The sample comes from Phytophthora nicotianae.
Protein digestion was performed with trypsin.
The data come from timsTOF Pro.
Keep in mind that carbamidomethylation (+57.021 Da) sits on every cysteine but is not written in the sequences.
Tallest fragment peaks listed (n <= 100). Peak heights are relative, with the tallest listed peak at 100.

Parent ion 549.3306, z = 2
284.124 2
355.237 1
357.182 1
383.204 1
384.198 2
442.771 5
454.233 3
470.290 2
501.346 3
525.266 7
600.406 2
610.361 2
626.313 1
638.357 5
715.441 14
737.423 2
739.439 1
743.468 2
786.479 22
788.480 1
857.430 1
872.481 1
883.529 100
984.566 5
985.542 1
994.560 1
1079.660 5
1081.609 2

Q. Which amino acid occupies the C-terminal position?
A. That is lysine (K).

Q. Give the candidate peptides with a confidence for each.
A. LTPADVAAIVK
Confidence: very high

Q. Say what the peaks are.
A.
internal PAD	284.124
internal VAAI	355.237
internal ADVA	357.182
internal PADVA	454.233
y(5)	501.346
y(6)	600.406
y(7)	715.441
y(8)	786.479
y(9)	883.529
y(10)	984.566

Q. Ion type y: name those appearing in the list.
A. y5, y6, y7, y8, y9 and y10.